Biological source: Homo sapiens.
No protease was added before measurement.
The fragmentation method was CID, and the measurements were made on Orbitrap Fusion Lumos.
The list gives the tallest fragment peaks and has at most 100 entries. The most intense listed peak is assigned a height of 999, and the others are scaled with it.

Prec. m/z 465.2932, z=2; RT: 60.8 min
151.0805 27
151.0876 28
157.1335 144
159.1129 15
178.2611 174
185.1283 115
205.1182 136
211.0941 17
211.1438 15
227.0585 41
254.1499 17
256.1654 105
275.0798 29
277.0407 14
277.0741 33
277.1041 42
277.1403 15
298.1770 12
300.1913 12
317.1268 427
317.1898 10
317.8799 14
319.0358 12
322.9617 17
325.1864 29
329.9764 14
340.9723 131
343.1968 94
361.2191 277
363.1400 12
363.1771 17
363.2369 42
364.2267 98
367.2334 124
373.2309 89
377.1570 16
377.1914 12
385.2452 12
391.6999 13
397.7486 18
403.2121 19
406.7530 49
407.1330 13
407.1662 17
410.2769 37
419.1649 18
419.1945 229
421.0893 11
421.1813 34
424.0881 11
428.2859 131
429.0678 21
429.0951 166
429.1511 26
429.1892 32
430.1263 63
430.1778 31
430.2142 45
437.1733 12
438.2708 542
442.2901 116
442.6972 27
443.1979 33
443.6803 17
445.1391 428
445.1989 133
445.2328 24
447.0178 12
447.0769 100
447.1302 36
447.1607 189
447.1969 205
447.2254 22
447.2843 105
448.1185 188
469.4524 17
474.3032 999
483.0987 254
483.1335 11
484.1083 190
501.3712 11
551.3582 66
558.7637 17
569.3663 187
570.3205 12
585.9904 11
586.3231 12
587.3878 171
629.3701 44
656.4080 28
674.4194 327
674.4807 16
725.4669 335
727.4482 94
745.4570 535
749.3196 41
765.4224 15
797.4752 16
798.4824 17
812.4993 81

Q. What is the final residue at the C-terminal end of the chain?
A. The residue is valine (V).

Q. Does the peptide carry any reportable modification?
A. Modifications to report: none.

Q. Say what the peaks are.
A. a2 (157.1335); b2 (185.1283); y2 (205.1182); b3 (256.1654); b4-H2O (325.1864); b4 (343.1968); y3 (361.2191); b7(2+) (363.2369); y7-H2O(2+) (364.2267); y7(2+) (373.2309); LASL internal (385.2452); b8-H2O(2+) (397.7486); b8(2+) (406.7530); b5-H2O (438.2708); y4 (474.3032); b6-H2O (551.3582); b6 (569.3663); y5 (587.3878); y6-H2O (656.4080); y6 (674.4194); b7 (725.4669); y7-H2O (727.4482); y7 (745.4570); b8 (812.4993)

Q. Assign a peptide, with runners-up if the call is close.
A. ALASLIRSV
Assignment confidence: 0.99

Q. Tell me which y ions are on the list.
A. y2, y3, y4, y5, y6 and y7.

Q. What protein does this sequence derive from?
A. Carboxypeptidase Q (CPQ, Q9Y646), residues 199 to 207.

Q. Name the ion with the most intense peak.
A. You are looking at y4 at m/z 474.3032, which corresponds to the last 4 residues (IRSV), charge 1+.